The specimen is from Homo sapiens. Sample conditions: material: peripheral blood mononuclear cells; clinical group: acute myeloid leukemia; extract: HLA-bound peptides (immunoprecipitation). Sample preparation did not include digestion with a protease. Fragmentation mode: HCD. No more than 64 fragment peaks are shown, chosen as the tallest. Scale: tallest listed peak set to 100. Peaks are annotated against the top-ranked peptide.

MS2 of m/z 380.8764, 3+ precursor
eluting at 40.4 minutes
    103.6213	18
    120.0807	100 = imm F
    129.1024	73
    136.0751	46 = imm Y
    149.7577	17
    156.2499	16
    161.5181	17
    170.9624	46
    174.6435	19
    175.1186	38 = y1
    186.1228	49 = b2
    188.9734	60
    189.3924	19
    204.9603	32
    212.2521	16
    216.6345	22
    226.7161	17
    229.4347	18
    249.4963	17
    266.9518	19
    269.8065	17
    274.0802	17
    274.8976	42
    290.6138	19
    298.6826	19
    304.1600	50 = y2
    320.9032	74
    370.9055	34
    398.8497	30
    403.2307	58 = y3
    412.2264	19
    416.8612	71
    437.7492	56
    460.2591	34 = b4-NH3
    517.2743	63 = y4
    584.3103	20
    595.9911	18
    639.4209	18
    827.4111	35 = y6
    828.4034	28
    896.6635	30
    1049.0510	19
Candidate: KGKYFNVER (confidence 0.99)
PTMs: none
Molecular formula: C52H81N15O14
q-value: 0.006
Organism: Homo sapiens
Order not shown by the fragments: K1-G2, Y4-F5